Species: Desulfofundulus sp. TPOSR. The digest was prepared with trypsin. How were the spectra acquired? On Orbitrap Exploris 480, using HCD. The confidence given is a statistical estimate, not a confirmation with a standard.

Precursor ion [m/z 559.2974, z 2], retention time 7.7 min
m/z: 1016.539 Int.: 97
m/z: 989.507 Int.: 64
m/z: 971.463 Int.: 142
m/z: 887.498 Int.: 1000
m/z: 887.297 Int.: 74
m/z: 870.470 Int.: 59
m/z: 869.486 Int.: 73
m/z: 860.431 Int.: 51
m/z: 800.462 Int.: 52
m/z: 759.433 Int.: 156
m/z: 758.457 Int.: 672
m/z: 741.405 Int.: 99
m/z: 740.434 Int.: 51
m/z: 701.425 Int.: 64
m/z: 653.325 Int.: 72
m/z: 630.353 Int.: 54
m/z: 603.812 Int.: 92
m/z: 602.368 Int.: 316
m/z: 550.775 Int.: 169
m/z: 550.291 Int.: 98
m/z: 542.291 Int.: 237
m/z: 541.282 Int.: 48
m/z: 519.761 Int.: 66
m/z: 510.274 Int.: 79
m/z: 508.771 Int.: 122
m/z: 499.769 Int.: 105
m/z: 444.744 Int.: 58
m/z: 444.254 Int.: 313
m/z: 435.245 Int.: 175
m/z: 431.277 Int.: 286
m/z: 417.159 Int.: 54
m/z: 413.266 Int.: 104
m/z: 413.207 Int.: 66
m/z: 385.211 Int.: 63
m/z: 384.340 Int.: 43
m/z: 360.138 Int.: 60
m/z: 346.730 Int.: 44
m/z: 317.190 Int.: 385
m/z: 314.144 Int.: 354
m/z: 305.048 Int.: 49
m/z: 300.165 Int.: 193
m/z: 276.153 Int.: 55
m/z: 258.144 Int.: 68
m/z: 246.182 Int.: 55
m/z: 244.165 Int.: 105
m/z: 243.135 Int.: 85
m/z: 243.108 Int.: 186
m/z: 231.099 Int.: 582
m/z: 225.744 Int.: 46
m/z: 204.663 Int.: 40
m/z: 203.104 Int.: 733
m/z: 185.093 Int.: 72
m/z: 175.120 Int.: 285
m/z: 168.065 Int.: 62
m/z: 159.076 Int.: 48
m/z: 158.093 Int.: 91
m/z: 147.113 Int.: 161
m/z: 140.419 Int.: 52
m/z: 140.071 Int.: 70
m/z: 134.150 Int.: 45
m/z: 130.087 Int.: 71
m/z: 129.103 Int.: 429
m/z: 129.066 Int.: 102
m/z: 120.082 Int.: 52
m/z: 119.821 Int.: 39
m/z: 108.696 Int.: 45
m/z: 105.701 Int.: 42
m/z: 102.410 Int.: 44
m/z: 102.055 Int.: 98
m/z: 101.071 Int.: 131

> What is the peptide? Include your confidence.
TEEGVARVEK (0.99)

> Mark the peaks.
immonium E = 102.06, y1-H2O = 129.10, y1-NH3 = 130.09, y1 = 147.11, a2 = 203.10, b2 = 231.10, y2-H2O = 258.14, y2 = 276.15, b3 = 360.14, b8-NH3^2+ = 413.21, b4 = 417.16, y8-H2O^2+ = 435.25, y8^2+ = 444.25, y9-H2O^2+ = 499.77, y9^2+ = 508.77, precursor-H2O^2+ = 550.29, precursor-NH3^2+ = 550.78, y5 = 602.37, y6 = 701.43, y7-H2O = 740.43, y7 = 758.46, y8-H2O = 869.49, y8-NH3 = 870.47, y8 = 887.50, b9 = 971.46, y9 = 1016.54